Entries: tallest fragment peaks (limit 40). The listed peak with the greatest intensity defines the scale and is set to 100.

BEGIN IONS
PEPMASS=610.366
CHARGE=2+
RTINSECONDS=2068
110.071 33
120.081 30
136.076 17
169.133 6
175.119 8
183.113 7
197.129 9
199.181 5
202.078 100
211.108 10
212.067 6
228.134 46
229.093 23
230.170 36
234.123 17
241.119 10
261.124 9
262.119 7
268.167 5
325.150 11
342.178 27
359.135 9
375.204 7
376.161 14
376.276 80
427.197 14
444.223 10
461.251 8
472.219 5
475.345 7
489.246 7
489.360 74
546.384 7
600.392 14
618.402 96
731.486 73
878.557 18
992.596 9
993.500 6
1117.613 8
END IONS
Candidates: {"INNFLELK(tmt)": "confident"}
Matched intensity: 69%
Backbone bonds with an ion: 6 of 7
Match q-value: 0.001
Neutral mass: 1218.717 Da
Order taken from the database: I1-N2
Fragment matches:
- 120.08: imm F
- 211.11: b2-NH3+
- 228.13: b2+
- 229.09: int(NN)
- 230.17: tag ion
- 234.12: int(NF-CO)
- 262.12: int(NF)
- 325.15: b3-NH3+
- 342.18: b3+
- 375.20: int(NFL)
- 376.16: int(NNF)
- 376.28: y1+
- 461.25: a4+
- 472.22: b4-NH3+
- 489.25: b4+
- 489.36: y2+
- 600.39: y3-H2O+
- 618.40: y3+
- 731.49: y4+
- 878.56: y5+
- 992.60: y6+

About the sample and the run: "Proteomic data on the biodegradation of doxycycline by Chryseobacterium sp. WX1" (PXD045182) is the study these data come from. The specimen is from Chryseobacterium sp. P567. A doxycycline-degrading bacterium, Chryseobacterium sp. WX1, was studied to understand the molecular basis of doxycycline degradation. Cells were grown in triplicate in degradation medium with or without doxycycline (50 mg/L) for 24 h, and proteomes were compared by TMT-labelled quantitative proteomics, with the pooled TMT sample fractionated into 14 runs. Experimental condition: strain: WX1; material: cells; time: 24 h; medium: doxycycline degradation medium. Digestion of the proteins employed trypsin. These are HCD spectra acquired on Orbitrap Exploris 480.